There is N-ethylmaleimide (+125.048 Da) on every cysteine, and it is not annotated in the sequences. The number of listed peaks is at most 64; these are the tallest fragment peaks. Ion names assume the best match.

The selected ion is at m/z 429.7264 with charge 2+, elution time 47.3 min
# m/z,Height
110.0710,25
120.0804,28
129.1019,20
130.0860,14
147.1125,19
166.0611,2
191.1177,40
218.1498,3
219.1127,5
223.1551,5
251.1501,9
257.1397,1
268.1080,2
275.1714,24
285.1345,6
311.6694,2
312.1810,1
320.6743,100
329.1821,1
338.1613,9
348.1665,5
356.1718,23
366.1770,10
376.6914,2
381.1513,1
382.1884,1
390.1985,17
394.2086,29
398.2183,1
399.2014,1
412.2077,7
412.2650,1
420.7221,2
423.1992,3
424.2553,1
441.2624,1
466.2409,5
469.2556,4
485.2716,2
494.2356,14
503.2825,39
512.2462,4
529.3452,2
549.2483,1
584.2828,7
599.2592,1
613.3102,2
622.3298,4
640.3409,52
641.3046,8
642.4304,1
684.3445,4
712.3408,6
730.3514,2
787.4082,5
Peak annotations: Imm-H 110.07, Imm-F 120.08, y1-H2O 129.10, y1-NH3 130.09, y1 147.11, a2 191.12, y2 218.15, b2 219.11, HL-CO internal 223.16, HL internal 251.15, FH-CO internal 257.14, y3 275.17, FH internal 285.13, y6-H2O++ 311.67, y6++ 320.67, b3-H2O 338.16, b3 356.17, HLD internal 366.18, y4 390.20, y7++ 394.21, FHL internal 398.22, p-H2O++ 420.72, HLDG internal 423.20, a4 441.26, b4 469.26, y5-H2O 485.27, y5 503.28, b5 584.28, a6 613.31, y6-H2O 622.33, y6 640.34, b6 641.30, a7 684.34, b7 712.34, y7 787.41
Interpretation: AFHLDGAK
Conf.: very strong
Modified residues: none
Formula: C39H59N11O11
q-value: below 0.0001
Measured neutral mass: 857.438 Da
Order not shown by the fragments: none

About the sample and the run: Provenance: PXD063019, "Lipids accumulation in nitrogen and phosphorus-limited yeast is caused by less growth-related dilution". The study's record names Yarrowia lipolytica and Rhodotorula toruloides. Digested with trypsin. Peptides were fragmented with HCD.